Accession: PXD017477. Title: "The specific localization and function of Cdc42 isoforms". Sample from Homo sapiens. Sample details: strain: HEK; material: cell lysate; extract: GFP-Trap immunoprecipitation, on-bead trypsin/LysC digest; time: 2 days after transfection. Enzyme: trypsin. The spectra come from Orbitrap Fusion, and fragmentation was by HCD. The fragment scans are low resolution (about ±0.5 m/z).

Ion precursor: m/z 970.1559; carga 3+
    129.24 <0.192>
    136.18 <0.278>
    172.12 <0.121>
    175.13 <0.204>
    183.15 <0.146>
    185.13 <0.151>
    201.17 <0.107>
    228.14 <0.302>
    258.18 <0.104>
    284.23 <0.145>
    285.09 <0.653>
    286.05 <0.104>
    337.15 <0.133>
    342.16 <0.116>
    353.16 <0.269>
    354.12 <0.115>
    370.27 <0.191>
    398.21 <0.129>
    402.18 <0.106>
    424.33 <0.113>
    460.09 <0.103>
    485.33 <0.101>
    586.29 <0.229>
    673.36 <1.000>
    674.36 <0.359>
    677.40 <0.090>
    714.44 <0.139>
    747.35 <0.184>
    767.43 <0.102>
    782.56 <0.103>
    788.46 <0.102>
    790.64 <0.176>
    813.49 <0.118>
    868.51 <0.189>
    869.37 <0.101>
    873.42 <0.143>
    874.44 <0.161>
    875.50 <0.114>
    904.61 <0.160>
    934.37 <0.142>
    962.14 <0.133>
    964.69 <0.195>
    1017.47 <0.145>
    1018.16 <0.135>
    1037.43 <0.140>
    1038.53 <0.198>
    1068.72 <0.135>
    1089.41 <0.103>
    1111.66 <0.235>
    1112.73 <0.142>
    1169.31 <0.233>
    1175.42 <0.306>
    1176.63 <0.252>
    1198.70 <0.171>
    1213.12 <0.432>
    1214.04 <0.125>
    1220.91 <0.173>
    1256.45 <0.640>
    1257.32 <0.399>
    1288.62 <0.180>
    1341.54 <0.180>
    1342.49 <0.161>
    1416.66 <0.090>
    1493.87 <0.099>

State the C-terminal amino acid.
Arginine, symbol R.

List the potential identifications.
#1 LNGLSSDSTIDILYQLGTTQDPGTKDR (0.99)

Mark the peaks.
y6 = 673.36; b3 = 285.09; y23²⁺ = 1256.45; y6 13C = 674.36; y11 = 1175.42; b2 = 228.14; Imm-Y = 136.18; y20²⁺ = 1111.66; y21²⁺ = 1169.31; y1 = 175.13; a4 = 370.27; b14²⁺ = 747.35; y12 = 1288.62; y25²⁺ = 1341.54; y14²⁺ = 790.64; y9 = 1017.47; y6²⁺ = 337.15; b4 = 398.21; y7 = 788.46; b5 = 485.33; y13 = 1416.66

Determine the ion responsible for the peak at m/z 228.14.
Ion b2 is the peak at m/z 228.14: the first 2 residues (LN), charge 1+.

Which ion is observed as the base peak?
That peak, m/z 673.36, is y6: the last 6 residues (PGTKDR), charge 1+.

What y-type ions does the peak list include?
y1, y6, y7, y9, y11, y12, y13, y14, y20, y21, y23 and y25.